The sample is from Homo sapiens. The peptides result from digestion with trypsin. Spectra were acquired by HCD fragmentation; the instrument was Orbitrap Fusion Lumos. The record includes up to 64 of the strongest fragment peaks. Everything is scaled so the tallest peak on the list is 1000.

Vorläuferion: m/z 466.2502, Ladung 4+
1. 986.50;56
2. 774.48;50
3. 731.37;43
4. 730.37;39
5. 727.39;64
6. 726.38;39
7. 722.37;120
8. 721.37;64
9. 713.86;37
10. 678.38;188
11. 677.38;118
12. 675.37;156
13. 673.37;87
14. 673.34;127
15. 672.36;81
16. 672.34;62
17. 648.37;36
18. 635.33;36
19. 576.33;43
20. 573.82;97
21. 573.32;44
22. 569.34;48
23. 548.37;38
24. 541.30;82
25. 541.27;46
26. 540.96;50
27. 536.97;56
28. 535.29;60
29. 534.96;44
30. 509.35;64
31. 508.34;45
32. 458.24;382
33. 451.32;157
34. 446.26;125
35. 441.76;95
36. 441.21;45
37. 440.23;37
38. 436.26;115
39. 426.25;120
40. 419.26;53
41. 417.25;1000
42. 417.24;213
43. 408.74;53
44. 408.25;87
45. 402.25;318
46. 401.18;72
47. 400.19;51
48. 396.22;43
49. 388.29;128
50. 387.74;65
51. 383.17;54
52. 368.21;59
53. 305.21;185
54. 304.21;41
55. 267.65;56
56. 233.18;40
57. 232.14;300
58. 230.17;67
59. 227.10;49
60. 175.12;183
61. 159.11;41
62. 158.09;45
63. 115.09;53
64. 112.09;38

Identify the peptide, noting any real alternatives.
- [TMTpro]-NSERK[TMTpro]T[Phospho]PEGR (0.99)

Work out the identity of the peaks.
175.12,y1
232.14,y2
458.24,y4
722.37,y9++
419.26,b1
635.33,b3
396.22,b4++
158.09,y1-NH3
440.23,y4-H2O
441.21,y4-NH3
541.27,y5-H3PO4
713.86,y9-NH3++
441.76,prec-H3PO4++++
112.09,imm R-NH3
305.21,tag ion